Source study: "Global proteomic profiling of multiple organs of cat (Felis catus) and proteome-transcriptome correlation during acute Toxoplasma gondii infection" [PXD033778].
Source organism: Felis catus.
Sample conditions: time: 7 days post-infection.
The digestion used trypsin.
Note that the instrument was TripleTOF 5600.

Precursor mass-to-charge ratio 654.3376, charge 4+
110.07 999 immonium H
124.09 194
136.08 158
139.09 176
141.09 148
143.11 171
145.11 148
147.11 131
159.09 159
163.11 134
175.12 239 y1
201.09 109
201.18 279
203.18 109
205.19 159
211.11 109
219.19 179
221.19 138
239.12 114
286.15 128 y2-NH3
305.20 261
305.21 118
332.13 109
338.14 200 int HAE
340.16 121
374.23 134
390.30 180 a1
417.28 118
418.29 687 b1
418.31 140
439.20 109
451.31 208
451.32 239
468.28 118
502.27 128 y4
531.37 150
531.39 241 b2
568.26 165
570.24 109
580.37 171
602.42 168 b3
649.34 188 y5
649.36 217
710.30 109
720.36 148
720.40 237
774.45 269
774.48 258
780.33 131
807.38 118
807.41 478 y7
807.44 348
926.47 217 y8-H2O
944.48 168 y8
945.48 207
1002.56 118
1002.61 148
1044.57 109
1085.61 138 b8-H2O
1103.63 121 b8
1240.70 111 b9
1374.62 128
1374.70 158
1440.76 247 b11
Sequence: [+304.2054]-ILAGDVETHAEMVHSAFQAQR, 99%
Modifications: an iTRAQ 8-plex tag on the N-terminus
Formula: C106[13C]7H180N33[15N]O35S
Precursor mass error: -2.4 ppm
Share of listed intensity explained: 38%
Backbone bonds with an ion: 11 of 20
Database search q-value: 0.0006
Organism: Felis catus
Order not shown by the fragments: G4-T8, A10-E11, M12-V13, S15-A16, Q18-Q20